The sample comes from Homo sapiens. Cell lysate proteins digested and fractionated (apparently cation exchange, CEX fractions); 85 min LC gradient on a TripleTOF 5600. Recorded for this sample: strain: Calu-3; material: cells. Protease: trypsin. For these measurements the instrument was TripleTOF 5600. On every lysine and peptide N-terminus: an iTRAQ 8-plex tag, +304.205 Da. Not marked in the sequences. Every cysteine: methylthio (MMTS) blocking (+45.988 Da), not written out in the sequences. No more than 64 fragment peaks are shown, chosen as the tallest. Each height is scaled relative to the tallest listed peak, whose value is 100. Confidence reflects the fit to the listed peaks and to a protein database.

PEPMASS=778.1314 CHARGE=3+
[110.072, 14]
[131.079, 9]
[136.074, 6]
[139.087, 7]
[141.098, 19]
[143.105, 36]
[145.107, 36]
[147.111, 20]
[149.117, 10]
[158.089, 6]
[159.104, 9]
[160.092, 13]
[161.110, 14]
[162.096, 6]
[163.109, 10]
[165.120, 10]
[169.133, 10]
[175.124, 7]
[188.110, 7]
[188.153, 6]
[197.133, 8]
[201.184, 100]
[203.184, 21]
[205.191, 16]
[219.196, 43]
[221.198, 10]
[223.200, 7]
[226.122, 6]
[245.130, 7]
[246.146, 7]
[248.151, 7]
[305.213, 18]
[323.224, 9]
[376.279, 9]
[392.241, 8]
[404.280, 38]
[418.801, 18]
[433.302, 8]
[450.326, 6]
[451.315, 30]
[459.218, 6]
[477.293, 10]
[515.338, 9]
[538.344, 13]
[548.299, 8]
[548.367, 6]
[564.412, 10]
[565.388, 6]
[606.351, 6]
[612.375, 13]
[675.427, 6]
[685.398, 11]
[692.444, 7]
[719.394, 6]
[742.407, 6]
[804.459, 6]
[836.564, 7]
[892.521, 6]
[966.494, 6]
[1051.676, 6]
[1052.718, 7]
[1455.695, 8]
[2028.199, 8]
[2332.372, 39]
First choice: VKPFMTGAAEQIK 0.90
Mods: only the fixed ones
Calculated monoisotopic mass: 2331.3753 Da
Matched intensity: 21%
Cleavages seen: 5 of 12
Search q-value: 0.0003
Observed mass: 2331.372 Da
Ions assigned:
[110.072, 14] = n/a
[131.079, 9] = n/a
[136.074, 6] = n/a
[139.087, 7] = n/a
[141.098, 19] = n/a
[143.105, 36] = n/a
[145.107, 36] = n/a
[147.111, 20] = n/a
[149.117, 10] = n/a
[158.089, 6] = n/a
[159.104, 9] = n/a
[160.092, 13] = n/a
[161.110, 14] = n/a
[162.096, 6] = n/a
[163.109, 10] = n/a
[165.120, 10] = n/a
[169.133, 10] = n/a
[175.124, 7] = n/a
[188.110, 7] = n/a
[188.153, 6] = n/a
[197.133, 8] = n/a
[201.184, 100] = n/a
[203.184, 21] = n/a
[205.191, 16] = n/a
[219.196, 43] = n/a
[221.198, 10] = n/a
[223.200, 7] = n/a
[226.122, 6] = n/a
[245.130, 7] = n/a
[246.146, 7] = n/a
[248.151, 7] = n/a
[305.213, 18] = tag ion
[323.224, 9] = n/a
[376.279, 9] = a1
[392.241, 8] = n/a
[404.280, 38] = b1
[418.801, 18] = b2(2+)
[433.302, 8] = n/a
[450.326, 6] = n/a
[451.315, 30] = y1
[459.218, 6] = n/a
[477.293, 10] = n/a
[515.338, 9] = n/a
[538.344, 13] = n/a
[548.299, 8] = n/a
[548.367, 6] = n/a
[564.412, 10] = y2
[565.388, 6] = n/a
[606.351, 6] = n/a
[612.375, 13] = n/a
[675.427, 6] = y3-NH3
[685.398, 11] = b7(2+)
[692.444, 7] = n/a
[719.394, 6] = n/a
[742.407, 6] = n/a
[804.459, 6] = n/a
[836.564, 7] = n/a
[892.521, 6] = n/a
[966.494, 6] = n/a
[1051.676, 6] = n/a
[1052.718, 7] = n/a
[1455.695, 8] = n/a
[2028.199, 8] = n/a
[2332.372, 39] = parent